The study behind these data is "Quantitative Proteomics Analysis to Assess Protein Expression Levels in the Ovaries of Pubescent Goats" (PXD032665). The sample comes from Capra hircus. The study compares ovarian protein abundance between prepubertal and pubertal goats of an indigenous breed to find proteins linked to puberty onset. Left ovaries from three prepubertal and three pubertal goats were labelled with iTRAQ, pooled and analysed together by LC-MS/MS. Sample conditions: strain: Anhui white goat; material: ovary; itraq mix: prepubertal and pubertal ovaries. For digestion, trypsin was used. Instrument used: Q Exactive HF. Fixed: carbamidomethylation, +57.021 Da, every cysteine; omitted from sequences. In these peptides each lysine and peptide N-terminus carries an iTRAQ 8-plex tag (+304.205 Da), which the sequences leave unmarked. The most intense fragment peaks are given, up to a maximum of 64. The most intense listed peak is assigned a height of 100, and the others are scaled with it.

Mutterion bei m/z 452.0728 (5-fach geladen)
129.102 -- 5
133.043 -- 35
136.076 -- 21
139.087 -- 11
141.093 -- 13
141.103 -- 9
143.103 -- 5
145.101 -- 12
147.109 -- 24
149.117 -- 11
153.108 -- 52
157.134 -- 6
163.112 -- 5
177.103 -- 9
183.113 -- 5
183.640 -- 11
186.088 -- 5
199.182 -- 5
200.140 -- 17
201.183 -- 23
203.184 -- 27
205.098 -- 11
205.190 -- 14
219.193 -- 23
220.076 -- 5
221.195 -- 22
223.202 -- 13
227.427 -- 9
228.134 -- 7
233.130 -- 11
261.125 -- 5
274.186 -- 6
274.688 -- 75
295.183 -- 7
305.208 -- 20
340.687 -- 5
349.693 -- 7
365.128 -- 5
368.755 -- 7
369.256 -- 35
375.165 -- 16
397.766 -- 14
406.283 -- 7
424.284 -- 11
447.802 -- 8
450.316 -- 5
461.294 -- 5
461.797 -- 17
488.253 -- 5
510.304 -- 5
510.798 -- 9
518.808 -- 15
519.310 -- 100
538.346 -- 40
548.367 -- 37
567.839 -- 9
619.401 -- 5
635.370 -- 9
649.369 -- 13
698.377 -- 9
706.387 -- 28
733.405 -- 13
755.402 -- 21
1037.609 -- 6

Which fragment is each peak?
548.367 [y(2) +PK], 274.688 [y(2)^2], 619.401 [y(3) +A], 369.256 [b(1)^2 +K], 397.766 [b(2)^2 +G], 461.797 [b(3)^2 +Q], 1037.609 [b(4) +D], 519.310 [b(4)^2], 567.839 [b(5)^2 +P], 649.369 [b(6)^2 +Y], 706.387 [b(7)^2 +N], 510.304 [b(4)-H2O^2], 510.798 [b(4)-NH3^2], 375.165 [int(PYN)], 136.076 [Imm-Y], 305.208 [whole tag]

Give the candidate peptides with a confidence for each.
KGQDPYNILAPK (99%)

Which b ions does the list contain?
b1, b2, b3, b4, b5, b6 and b7.

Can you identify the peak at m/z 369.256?
The peak at m/z 369.256 is the ion b(1)^2, which here means the first residue (K), charge 2+.